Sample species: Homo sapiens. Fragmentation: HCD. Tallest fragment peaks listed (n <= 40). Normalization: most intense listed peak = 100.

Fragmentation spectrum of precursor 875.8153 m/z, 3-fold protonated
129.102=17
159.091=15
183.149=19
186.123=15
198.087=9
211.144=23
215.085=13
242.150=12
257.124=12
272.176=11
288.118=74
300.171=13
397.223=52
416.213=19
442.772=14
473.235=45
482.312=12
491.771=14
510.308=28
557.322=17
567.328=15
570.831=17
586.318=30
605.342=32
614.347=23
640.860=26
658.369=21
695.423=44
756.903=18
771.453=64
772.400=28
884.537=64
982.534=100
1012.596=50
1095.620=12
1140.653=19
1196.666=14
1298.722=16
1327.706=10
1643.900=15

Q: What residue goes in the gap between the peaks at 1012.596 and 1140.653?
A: Observed difference: 128.057. Matching residue: glutamine (Q). Residue mass: 128.059.

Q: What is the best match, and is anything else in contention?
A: RGVLMTLLQQSAMTLPLWIGKPGD
Probability: 0.99
Lower-ranked matches: none

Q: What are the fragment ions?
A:
m/z 288.12: y3 +PGD
m/z 416.21: y4 +K
m/z 473.24: y5 +G
m/z 586.32: y6 +I
m/z 772.40: y7 +W
m/z 982.53: y9 +PL
m/z 491.77: y9^2
m/z 1095.62: y10 +L
m/z 1196.67: y11 +T
m/z 1327.71: y12 +M
m/z 557.32: b5
m/z 658.37: b6 +T
m/z 771.45: b7 +L
m/z 884.54: b8 +L
m/z 442.77: b8^2
m/z 1012.60: b9 +Q
m/z 1140.65: b10 +Q
m/z 570.83: b10^2
m/z 614.35: b11^2 +S
m/z 1298.72: b12 +A
m/z 1643.90: b15 +MTL
m/z 605.34: b11-H2O^2
m/z 640.86: b12-H2O^2
m/z 756.90: b14-H2O^2
m/z 183.15: internal LP-CO
m/z 186.12: internal GK
m/z 211.14: internal LP
m/z 242.15: internal LQ
m/z 257.12: internal QQ
m/z 272.18: internal LW-CO
m/z 300.17: internal LW
m/z 397.22: internal PLW
m/z 510.31: internal LPLW
m/z 567.33: internal PLWIG
m/z 695.42: internal PLWIGK
m/z 159.09: W immonium

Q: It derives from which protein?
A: SAGA-associated factor 29 (SGF29, Q96ES7), residues 116 to 139.

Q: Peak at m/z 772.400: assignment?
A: For m/z 772.400, the assignment is y7: the last 7 residues (WIGKPGD), charge 1+.